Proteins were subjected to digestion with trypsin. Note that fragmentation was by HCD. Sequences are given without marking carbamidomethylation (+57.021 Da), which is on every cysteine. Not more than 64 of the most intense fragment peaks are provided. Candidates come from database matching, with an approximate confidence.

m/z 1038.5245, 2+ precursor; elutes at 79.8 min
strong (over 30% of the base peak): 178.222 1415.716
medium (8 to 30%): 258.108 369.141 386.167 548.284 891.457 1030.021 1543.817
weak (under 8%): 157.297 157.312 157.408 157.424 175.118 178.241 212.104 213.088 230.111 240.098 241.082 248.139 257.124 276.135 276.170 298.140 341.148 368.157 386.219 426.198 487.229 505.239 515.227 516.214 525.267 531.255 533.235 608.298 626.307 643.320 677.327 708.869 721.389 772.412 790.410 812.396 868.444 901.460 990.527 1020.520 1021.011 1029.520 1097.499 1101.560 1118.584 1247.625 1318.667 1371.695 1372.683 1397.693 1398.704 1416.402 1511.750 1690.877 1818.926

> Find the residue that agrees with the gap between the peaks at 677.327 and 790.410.
The gap equals 113.083 and corresponds to leucine or isoleucine (L/I), which has a residue mass of 113.084.

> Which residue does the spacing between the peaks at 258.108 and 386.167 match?
Gap 128.059: glutamine (Q), residue mass 128.059.

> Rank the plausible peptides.
QEQFKPAEQVTLEPFER (secure, 99%)

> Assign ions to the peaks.
175.118  y1
230.111  a2
240.098  b2-18
241.082  b2-17
248.139  QF-28 internal
258.108  b2
276.135  QF internal
276.170  FK internal
298.140  PAE internal
368.157  b3-18
369.141  b3-17
386.167  b3
426.198  PAEQ internal
505.239  a4
515.227  b4-18
516.214  b4-17
525.267  PAEQV internal
531.255  y4-17
533.235  b4
548.284  y4
643.320  b5-18
677.327  y5
772.412  y13(2+)
790.410  y6
812.396  b7-17
891.457  y7
901.460  y15-17(2+)
990.527  y8
1029.520  parent-18(2+)
1030.021  parent-17(2+)
1101.560  y9-17
1118.584  y9
1247.625  y10
1318.667  y11
1397.693  y12-18
1398.704  y12-17
1415.716  y12
1511.750  b13-17
1543.817  y13
1690.877  y14
1818.926  y15